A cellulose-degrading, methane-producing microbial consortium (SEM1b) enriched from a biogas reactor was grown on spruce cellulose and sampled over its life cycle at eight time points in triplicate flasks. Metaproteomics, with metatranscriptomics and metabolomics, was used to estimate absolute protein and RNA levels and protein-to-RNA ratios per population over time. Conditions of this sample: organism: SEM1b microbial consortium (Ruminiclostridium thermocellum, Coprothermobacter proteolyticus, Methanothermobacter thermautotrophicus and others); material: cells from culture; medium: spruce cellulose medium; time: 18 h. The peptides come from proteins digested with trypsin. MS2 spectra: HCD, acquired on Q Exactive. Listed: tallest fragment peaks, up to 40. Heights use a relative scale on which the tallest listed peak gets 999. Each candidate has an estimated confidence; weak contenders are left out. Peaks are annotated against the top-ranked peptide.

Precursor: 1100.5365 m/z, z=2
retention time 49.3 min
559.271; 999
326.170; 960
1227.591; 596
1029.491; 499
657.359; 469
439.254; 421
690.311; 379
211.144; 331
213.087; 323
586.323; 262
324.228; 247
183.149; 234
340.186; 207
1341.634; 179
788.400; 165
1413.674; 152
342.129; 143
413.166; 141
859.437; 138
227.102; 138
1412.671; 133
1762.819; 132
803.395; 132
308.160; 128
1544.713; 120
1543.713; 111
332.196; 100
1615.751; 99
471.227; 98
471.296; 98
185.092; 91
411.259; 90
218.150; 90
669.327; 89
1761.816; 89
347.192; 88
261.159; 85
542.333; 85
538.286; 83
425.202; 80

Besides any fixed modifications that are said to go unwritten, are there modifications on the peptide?
The answer is no.

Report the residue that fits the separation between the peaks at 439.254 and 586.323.
gap=147.069; residue=phenylalanine (F); residue mass=147.068

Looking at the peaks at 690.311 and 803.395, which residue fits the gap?
The spacing of 113.084 matches leucine or isoleucine (L/I), whose residue mass is 113.084.

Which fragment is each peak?
int PI-CO at 183.149, a2+ at 185.092, int PI at 211.144, b2+ at 213.087, y2+ at 218.150, int PE at 227.102, int IF at 261.159, b3-H2O+ at 308.160, int PII at 324.228, b3+ at 326.170, int IFA at 332.196, int PEI at 340.186, int PDE at 342.129, y3+ at 347.192, a4+ at 411.259, int PDEA at 413.166, int PTPE at 425.202, b4+ at 439.254, int PEIM at 471.227, int PIIF at 471.296, int PTPEI at 538.286, int PIIFA at 542.333, y5+ at 559.271, b5+ at 586.323, b6+ at 657.359, int PTPEIM at 669.327, y6+ at 690.311, b7+ at 788.400, y7+ at 803.395, b8+ at 859.437, y9+ at 1029.491, y11+ at 1227.591, y12+ at 1341.634, y13+ at 1412.671, y13+ iso1 at 1413.674, y14+ at 1543.713, y14+ iso1 at 1544.713, y16+ at 1761.816, y16+ iso1 at 1762.819

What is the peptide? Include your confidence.
1. DPIIFAMANPTPEIMPDEAK (0.99)

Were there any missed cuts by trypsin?
Count: 0.